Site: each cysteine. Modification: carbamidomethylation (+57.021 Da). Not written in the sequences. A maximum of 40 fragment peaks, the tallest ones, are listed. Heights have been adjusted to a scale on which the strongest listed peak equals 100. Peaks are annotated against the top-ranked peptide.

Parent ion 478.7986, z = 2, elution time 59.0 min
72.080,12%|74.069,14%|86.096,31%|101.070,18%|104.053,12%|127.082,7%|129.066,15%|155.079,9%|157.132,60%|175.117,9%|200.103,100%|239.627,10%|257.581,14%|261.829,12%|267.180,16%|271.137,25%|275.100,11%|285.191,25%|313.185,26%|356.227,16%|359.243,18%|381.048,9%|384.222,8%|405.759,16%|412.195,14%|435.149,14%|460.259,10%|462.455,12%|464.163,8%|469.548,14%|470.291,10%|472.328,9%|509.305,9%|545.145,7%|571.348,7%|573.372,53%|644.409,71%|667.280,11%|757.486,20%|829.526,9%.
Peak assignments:
imm. L/I	86.096
a2	101.070
b2	129.066
y1	175.117
b3	200.103
a4	285.191
b4	313.185
a5	356.227
y3	359.243
b5	384.222
y8-18^2	405.759
precursor-17^2	470.291
y4	472.328
y5	573.372
y6	644.409
y7	757.486
Candidates, best first:
* GAAIATLIAR [high]
Molecular formula: C42H77N13O12
Theoretical neutral mass: 955.5815 Da
Precursor error: +1.2 ppm
Intensity explained: 58%
Bond coverage: 7 of 9
Neutral mass: 955.583 Da
Order not shown by the fragments: G1-A2, I8-A9

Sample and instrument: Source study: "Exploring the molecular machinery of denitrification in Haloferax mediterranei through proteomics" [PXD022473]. This sample is of Haloferax mediterranei ATCC 33500 origin. Sample details: strain: R-4 (ATCC 33500); material: membrane fraction (detergent micelles); genotype: wild type; treatment: anaerobic with 50 mM nitrate (denitrifying); time: 6 days anaerobic incubation; medium: 20% salt water with 0.5% yeast extract; extract: Triton X-100 solubilised membrane proteins; method: reversed-phase peptide LC, positive ESI QTOF, Auto MS/MS. The protease here was trypsin. The spectra were recorded with CID fragmentation.